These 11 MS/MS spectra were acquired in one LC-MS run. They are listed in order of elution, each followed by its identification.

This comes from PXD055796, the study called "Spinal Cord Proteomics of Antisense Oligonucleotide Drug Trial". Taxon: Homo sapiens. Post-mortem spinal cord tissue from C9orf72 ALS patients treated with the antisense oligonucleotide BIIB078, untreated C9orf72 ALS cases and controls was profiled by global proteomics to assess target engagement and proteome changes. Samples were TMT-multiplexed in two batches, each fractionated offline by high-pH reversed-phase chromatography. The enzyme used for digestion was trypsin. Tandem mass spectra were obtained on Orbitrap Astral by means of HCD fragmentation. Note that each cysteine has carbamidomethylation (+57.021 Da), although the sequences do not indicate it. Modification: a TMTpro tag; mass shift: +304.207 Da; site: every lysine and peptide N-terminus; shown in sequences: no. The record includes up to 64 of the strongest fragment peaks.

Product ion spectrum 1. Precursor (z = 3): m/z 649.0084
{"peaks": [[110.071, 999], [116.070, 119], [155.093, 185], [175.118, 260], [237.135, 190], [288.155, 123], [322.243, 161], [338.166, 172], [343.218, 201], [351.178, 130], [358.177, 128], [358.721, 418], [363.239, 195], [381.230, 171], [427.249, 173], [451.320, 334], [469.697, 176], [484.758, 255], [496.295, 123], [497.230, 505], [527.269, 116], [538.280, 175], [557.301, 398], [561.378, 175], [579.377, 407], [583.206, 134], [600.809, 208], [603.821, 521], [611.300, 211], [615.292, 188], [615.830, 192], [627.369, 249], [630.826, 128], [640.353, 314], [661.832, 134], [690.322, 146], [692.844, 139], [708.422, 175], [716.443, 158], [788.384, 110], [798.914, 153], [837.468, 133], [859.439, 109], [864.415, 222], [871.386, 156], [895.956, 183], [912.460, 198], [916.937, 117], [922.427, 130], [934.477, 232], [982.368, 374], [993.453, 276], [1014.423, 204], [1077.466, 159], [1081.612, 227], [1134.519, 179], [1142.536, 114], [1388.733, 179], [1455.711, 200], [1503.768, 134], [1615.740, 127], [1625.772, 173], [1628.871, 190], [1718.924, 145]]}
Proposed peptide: HDSGYEVHHQK
Conf.: firm, 99%
Bond coverage: 9 of 10
Measured neutral mass: 1944.003 Da
Ion assignments: imm. H 110.071 | b4(2+) 351.178 | y3(2+) 358.721 | y4(2+) 427.249 | y1 451.320 | b6(2+) 497.230 | b2 557.301 | y2 579.377 | b8(2+) 615.292 | y3 716.443 | b5 864.415 | b6 993.453 | y6 1081.612 | y9 1388.733 | y10 1503.768

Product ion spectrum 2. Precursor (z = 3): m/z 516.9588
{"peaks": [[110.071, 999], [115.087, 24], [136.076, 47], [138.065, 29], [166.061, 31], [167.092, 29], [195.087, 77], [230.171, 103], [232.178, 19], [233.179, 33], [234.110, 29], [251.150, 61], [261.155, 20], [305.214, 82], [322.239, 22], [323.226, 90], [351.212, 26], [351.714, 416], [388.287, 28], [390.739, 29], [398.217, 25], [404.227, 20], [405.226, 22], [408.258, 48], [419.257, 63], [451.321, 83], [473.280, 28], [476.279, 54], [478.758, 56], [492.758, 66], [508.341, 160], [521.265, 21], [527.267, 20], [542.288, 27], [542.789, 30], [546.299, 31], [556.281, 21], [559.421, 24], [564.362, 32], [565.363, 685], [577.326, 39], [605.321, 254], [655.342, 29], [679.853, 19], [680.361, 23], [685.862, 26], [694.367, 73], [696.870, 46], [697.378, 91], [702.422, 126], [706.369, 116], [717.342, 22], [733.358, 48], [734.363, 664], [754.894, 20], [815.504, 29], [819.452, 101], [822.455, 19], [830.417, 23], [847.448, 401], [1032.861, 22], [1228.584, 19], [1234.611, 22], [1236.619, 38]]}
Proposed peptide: NGEELHGGK
Conf.: firm, 99%
Bond coverage: 8 of 8
Measured neutral mass: 1547.855 Da
Ion assignments: imm. H 110.071 | int HG-28 167.092 | int HG 195.087 | int LH 251.150 | cleaved tag 305.214 | y4(2+) 351.714 | y5(2+) 408.258 | b1 419.257 | y1 451.321 | b2 476.279 | b6(2+) 492.758 | y2 508.341 | b7(2+) 521.265 | y3 565.363 | a3 577.326 | b3 605.321 | y4 702.422 | a4 706.369 | b4-17 717.342 | b4 734.363 | y5 815.504 | a5 819.452 | b5-17 830.417 | b5 847.448

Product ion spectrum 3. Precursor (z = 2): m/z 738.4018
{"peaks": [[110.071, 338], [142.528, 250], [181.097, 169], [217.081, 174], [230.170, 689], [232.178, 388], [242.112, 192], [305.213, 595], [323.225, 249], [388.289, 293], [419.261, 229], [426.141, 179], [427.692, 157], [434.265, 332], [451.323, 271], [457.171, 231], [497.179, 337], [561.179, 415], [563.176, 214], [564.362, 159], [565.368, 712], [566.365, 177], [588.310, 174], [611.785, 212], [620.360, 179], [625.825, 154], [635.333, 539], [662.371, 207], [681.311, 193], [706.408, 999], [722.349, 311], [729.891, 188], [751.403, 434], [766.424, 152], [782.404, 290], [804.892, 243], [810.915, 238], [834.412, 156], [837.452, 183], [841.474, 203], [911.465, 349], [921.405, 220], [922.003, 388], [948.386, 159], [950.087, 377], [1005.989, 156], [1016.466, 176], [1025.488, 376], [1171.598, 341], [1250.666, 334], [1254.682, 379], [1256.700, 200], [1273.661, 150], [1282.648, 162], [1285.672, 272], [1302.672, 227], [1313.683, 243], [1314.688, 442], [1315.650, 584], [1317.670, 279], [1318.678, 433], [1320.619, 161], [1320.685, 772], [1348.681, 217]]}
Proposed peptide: NSEFEGGK
Conf.: good, 90%
Bond coverage: 5 of 7
Measured neutral mass: 1474.789 Da
Ion assignments: b1 419.261 | y1 451.323 | y3 565.368 | b3 635.333 | precursor-17(2+) 729.891 | b4 782.404 | y5 841.474 | b7 1025.488

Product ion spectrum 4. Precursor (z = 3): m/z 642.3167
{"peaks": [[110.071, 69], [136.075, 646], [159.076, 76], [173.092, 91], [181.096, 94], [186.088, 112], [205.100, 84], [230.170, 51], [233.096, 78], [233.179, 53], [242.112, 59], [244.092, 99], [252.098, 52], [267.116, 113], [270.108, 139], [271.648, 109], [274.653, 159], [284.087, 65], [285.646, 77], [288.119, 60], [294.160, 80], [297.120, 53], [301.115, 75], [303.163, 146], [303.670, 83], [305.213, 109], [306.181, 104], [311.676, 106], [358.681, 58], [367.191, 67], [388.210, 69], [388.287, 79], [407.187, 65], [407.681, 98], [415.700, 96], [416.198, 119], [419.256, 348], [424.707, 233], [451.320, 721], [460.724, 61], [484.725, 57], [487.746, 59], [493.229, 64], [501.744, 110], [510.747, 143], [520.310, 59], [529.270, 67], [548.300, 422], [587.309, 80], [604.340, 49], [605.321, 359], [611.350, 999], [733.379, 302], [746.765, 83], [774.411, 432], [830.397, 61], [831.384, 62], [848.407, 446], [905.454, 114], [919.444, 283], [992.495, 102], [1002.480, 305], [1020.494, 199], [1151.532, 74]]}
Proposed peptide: NEGQDATMYCK
Conf.: firm, 99%
Bond coverage: 10 of 10
Measured neutral mass: 1923.928 Da
Ion assignments: imm. Y 136.075 | int AT 173.092 | int GQ 186.088 | int TM-28 205.100 | int TM 233.096 | int QD 244.092 | int DAT-18 270.108 | int DAT 288.119 | int GQD 301.115 | cleaved tag 305.213 | y2(2+) 306.181 | b1 419.256 | y1 451.320 | a2 520.310 | b2 548.300 | b3-18 587.309 | b3 605.321 | y2 611.350 | b4 733.379 | y3 774.411 | b5-18 830.397 | b5-17 831.384 | b5 848.407 | y4 905.454 | b6 919.444 | a7 992.495 | b7-18 1002.480 | b7 1020.494 | b8 1151.532

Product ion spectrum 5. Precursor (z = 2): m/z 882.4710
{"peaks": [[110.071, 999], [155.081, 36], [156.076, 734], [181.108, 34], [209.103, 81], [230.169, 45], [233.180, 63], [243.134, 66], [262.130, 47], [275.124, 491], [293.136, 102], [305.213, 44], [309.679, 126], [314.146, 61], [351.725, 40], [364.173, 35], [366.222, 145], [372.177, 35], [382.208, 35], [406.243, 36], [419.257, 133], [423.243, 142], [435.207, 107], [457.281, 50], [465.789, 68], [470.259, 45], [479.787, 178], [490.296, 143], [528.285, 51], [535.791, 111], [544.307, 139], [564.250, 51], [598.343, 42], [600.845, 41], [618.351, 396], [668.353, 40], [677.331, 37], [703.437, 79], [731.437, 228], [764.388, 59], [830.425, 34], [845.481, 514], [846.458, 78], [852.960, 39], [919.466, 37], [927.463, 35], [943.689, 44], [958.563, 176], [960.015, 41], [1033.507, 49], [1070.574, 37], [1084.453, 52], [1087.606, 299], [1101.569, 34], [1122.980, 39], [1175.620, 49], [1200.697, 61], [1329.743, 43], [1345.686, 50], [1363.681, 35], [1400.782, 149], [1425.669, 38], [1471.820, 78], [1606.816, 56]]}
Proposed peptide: NAQLNIELEAAHH
Conf.: firm, 99%
Bond coverage: 12 of 12
Measured neutral mass: 1762.927 Da
Ion assignments: imm. H 110.071 | y1 156.076 | int AH-28 181.108 | int AH 209.103 | int IE 243.134 | y2-18 275.124 | y2 293.136 | cleaved tag 305.213 | y3 364.173 | int ELE 372.177 | b1 419.257 | y4 435.207 | int LNIE 470.259 | b2 490.296 | y5 564.250 | b3 618.351 | y6 677.331 | b4 731.437 | b5 845.481 | y8 919.466 | b6 958.563 | y9 1033.507 | b7-17 1070.574 | b7 1087.606 | b8 1200.697 | b9 1329.743 | y12 1345.686 | b10 1400.782 | b11 1471.820

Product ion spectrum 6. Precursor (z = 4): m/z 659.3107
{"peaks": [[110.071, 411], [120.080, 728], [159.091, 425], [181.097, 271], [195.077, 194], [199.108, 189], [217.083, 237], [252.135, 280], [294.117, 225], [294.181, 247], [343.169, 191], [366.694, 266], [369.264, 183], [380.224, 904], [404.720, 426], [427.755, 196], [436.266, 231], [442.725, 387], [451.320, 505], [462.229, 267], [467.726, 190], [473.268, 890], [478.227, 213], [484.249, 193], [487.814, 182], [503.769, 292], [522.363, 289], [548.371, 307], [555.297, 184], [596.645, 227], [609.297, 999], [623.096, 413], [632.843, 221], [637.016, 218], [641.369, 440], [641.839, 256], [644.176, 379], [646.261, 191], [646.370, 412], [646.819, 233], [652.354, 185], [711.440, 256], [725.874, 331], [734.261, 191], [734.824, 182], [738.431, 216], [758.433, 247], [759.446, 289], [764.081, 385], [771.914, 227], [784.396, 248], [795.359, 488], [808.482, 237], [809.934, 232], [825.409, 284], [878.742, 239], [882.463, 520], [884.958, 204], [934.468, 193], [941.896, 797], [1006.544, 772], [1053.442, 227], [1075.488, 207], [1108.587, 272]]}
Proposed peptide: AFVHWYVGEGMEEGEFSEAR
Conf.: good, 90%
Bond coverage: 9 of 19
Measured neutral mass: 2633.214 Da
Ion assignments: imm. H 110.071 | imm. F 120.080 | imm. W 159.091 | b4(2+) 380.224 | y4 462.229 | b5(2+) 473.268 | y5 609.297 | b8(2+) 632.843 | b10(2+) 725.874 | b4 759.446 | y7 795.359 | precursor(3+) 878.742 | y9 1053.442 | b6 1108.587

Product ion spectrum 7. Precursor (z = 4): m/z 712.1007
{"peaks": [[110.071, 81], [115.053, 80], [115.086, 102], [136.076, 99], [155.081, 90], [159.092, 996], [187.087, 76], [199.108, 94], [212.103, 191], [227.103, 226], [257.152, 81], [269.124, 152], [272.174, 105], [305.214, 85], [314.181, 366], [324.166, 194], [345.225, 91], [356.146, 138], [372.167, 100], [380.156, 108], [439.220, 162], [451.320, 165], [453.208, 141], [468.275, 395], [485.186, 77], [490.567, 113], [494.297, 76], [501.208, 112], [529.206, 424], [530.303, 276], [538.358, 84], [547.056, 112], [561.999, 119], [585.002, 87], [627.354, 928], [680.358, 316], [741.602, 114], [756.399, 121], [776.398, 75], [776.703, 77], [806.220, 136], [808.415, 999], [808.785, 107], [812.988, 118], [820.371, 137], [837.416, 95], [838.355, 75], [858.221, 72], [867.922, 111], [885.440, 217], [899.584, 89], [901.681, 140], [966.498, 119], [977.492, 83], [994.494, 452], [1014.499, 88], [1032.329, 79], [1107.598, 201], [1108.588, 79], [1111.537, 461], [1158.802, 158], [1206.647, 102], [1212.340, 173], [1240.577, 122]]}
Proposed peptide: YPDQWIVPGGGMEPEEEPGGAAVR
Conf.: firm, 99%
Bond coverage: 12 of 23
Measured neutral mass: 2844.374 Da
Ion assignments: imm. Y 136.076 | int PG 155.081 | imm. W 159.092 | int EP-28 199.108 | int PGG 212.103 | int EP 227.103 | int PGGG 269.124 | cleaved tag 305.214 | y7(2+) 314.181 | y3 345.225 | int EPE 356.146 | b1 468.275 | int EPEE 485.186 | int PGGGME 529.206 | y6 530.303 | y7 627.354 | b3 680.358 | y8 756.399 | b4 808.415 | y17(2+) 820.371 | y9 885.440 | a5 966.498 | b5 994.494 | y11 1111.537 | b7 1206.647 | y12 1240.577

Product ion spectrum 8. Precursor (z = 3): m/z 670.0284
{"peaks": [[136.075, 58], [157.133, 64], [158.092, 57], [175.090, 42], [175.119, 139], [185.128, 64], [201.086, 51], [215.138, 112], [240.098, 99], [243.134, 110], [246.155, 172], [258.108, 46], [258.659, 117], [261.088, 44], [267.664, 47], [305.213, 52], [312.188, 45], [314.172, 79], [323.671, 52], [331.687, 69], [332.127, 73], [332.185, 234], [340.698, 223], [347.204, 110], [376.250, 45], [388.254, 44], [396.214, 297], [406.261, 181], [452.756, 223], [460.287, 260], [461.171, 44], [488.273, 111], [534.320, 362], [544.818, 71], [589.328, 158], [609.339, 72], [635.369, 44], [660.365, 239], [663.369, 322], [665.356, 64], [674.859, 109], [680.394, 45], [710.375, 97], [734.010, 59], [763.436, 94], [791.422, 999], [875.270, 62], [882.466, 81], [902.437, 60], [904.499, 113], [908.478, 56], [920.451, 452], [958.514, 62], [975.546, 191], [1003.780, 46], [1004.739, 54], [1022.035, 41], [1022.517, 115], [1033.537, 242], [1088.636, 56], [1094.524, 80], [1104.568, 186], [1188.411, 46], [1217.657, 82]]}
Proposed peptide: TQEQLALEMAELTAR
Conf.: firm, 99%
Bond coverage: 14 of 14
Measured neutral mass: 2007.063 Da
Ion assignments: int LA-28 157.133 | y1-17 158.092 | y1 175.119 | int LA 185.128 | int AE 201.086 | int LT 215.138 | int QE-18 240.098 | int LE 243.134 | y2 246.155 | int QE 258.108 | int EM 261.088 | cleaved tag 305.213 | int ALE 314.172 | int EMA 332.127 | y3 347.204 | y7(2+) 396.214 | b1 406.261 | y4 460.287 | int EMAE 461.171 | b2 534.320 | y5 589.328 | y11(2+) 609.339 | a3 635.369 | y6 660.365 | b3 663.369 | b4 791.422 | y8-18 902.437 | b5 904.499 | y8 920.451 | b6-17 958.514 | b6 975.546 | y9 1033.537 | b7 1088.636 | y10 1104.568 | b8 1217.657

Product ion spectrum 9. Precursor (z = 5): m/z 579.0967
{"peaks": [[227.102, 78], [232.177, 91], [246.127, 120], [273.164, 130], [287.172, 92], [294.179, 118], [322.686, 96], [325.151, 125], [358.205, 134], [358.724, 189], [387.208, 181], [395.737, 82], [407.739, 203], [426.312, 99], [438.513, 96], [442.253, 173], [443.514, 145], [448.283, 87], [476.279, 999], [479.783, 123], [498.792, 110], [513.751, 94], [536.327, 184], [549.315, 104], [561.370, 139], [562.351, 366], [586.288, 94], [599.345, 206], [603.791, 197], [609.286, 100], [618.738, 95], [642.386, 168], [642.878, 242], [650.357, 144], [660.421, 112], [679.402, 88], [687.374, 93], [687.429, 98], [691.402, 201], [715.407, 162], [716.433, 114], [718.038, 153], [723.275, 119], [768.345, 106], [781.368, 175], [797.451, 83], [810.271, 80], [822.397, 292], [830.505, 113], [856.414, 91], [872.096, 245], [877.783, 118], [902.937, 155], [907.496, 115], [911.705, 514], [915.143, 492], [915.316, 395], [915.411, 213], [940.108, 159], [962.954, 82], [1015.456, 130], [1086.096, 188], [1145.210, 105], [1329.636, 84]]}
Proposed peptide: GNPAAVCLLENELDEDMHQK
Conf.: good, 90%
Bond coverage: 5 of 19
Measured neutral mass: 2890.447 Da
Ion assignments: y3(2+) 358.724 | int CLL 387.208 | a2 448.283 | b2 476.279 | y2-18 561.370 | y2-17 562.351 | y7(2+) 603.791 | b5 715.407 | y3 716.433 | b6-17 797.451 | y12(2+) 902.937

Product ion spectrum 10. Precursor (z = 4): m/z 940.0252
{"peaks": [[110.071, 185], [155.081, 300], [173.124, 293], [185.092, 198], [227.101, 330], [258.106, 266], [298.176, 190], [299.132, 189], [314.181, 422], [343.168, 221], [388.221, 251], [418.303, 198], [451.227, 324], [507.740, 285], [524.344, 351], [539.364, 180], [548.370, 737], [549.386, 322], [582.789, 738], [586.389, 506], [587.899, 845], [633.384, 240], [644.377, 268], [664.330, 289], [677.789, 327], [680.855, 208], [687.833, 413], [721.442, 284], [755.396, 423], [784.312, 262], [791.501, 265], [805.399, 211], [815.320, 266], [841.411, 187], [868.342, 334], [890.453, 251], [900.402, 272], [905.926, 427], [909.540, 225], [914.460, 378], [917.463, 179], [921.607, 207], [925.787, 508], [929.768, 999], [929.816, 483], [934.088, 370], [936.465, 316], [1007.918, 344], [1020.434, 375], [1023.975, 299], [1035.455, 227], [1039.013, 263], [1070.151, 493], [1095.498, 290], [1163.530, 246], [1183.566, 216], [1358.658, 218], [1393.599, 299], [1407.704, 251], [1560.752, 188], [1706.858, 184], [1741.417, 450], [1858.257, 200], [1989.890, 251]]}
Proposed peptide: THTCPPCPAPELLGGPSVFLFPPKPK
Conf.: good, 90%
Bond coverage: 7 of 25
Measured neutral mass: 3756.072 Da
Ion assignments: imm. H 110.071 | b5(2+) 451.227 | y4(2+) 539.364 | y2 548.370 | y5(2+) 587.899 | b3 644.377 | y8(2+) 791.501 | b17(2+) 1039.013

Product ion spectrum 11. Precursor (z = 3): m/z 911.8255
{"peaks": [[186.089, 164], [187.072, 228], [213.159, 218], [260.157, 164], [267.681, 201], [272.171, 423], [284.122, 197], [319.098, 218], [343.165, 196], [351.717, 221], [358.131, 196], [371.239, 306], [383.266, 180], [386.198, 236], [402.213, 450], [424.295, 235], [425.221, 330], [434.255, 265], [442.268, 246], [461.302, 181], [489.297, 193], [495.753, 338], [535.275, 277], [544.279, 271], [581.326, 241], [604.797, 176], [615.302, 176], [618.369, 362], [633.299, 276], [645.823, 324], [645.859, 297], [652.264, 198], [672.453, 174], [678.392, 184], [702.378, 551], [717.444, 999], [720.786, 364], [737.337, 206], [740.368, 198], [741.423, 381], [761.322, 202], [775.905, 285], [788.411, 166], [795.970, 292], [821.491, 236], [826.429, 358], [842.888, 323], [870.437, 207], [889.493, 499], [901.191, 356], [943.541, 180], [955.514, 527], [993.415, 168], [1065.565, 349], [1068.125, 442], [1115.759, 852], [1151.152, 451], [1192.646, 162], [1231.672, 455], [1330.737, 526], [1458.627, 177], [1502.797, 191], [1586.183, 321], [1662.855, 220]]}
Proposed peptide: EIAVGDSEGQIVIYDVGEIAVPR
Conf.: firm, 99%
Bond coverage: 11 of 22
Measured neutral mass: 2732.455 Da
Ion assignments: y2 272.171 | y3 371.239 | b1 434.255 | y4 442.268 | b3 618.369 | b4 717.444 | y7 741.423 | b6 889.493 | y9 955.514 | y11 1231.672 | y12 1330.737 | b12 1502.797